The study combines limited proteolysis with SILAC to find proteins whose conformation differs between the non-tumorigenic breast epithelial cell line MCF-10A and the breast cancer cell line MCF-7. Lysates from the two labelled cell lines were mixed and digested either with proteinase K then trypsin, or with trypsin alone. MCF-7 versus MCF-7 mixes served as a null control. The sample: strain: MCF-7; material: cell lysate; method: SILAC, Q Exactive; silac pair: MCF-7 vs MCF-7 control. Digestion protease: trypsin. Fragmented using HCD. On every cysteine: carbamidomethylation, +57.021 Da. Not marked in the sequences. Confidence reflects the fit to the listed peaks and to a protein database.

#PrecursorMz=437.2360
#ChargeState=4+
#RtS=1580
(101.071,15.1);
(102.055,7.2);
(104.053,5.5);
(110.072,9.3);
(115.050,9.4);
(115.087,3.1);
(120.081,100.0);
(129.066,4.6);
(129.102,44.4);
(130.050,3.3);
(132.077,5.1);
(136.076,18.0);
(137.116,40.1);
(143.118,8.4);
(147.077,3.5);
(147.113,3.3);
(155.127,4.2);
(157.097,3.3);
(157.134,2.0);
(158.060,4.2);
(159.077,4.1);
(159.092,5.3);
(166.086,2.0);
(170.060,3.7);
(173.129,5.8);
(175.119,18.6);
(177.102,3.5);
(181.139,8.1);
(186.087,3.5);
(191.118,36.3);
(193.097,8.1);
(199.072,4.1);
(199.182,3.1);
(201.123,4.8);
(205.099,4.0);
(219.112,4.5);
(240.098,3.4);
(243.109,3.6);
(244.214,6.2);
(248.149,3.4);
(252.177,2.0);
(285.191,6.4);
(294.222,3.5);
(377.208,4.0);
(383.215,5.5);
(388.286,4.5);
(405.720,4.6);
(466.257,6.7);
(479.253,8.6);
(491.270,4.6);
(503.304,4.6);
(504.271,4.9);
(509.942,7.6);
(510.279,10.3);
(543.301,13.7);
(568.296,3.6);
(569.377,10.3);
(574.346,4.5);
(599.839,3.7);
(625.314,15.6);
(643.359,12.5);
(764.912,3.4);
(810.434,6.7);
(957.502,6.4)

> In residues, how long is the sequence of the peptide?
17 residues long.

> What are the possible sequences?
AFGGQSLKFGKGGQAHR (99%)

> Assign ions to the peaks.
ion	m/z
Q immonium	101.071
H immonium	110.072
int(GG)	115.050
F immonium	120.081
int(SL-CO)	173.129
y1	175.119
int(FG-CO)	177.102
int(GQ)	186.087
a2	191.118
int(SL)	201.123
int(FG)	205.099
b2	219.112
int(GGQ)	243.109
y7++	377.208
y3	383.215
y8++	405.720
y9++	479.253
y15+++	509.942
y15+++ isotope	510.279
y10++	543.301
y5	568.296
y11++	599.839
y6	625.314
y12++	643.359
y8	810.434
y9	957.502

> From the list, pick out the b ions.
b2.

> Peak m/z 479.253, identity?
For m/z 479.253, the assignment is y9++: the last 9 residues (FGKGGQAHR), charge 2+.

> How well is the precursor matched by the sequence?
Expected m/z 437.2353; deviation +1.6 ppm.